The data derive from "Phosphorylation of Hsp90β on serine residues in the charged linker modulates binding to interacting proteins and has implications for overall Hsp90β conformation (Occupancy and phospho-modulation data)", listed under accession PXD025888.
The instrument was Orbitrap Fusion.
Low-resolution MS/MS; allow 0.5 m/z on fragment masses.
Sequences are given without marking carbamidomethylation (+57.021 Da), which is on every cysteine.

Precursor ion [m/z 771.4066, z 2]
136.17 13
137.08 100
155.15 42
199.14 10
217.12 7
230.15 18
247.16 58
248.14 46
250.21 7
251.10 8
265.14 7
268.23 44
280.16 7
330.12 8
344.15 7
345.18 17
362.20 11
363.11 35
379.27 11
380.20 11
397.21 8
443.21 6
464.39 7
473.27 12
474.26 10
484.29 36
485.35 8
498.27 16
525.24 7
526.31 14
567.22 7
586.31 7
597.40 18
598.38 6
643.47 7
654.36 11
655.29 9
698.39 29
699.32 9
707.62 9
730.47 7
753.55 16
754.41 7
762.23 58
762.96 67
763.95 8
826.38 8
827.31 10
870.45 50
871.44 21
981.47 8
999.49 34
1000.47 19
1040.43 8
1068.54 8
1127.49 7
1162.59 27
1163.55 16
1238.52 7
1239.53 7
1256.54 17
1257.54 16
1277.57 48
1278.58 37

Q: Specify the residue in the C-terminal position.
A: Lysine, i.e. K.

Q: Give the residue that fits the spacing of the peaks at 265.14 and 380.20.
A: Difference 115.06, in line with aspartate (D) (residue mass 115.03).

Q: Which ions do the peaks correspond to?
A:
ion	m/z
y1 +K[Label:13C(6)15N(2)]	155.15
y2 +I	268.23
y3 +E	397.21
y4 +S	484.29
y5 +L	597.40
y6 +T	698.39
y8 +TA	870.45
y9 +E	999.49
y10 +Y	1162.59
y11 +D	1277.57
y12++ +K[Label:13C(6)15N(2)]	707.62
b2 +QK[Label:13C(6)15N(2)]	265.14
b3 +D	380.20
b8++	473.27
y1-H2O	137.08
y2-H2O	250.21
y2-NH3	251.10
y3-H2O	379.27
y9-H2O	981.47
b2-H2O	247.16
b3-H2O	362.20
b3-NH3	363.11
b4-H2O	525.24
b4-NH3	526.31
b5-H2O	654.36
b7-H2O	826.38
b7-NH3	827.31
b9-H2O	1040.43
b10-H2O	1127.49
b11-H2O	1256.54
p-H2O++	762.23
immonium Y	136.17
y4 isotope	485.35
y5 isotope	598.38
y6 isotope	699.32
y8 isotope	871.44
y9 isotope	1000.47
y10 isotope	1163.55
y11 isotope	1278.58

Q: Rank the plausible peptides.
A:
  QK[Label:13C(6)15N(2)]DYETATLSEIK[Label:13C(6)15N(2)] (very strong)

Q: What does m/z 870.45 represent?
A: m/z 870.45 is y8: the last 8 residues (TATLSEIK), charge 1+.

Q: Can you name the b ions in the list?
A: b2, b3 and b8.

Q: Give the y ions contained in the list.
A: y1, y2, y3, y4, y5, y6, y8, y9, y10, y11 and y12.

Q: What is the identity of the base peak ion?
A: m/z 137.08 corresponds to y1-H2O, i.e. the last residue (K), charge 1+ after loss of water.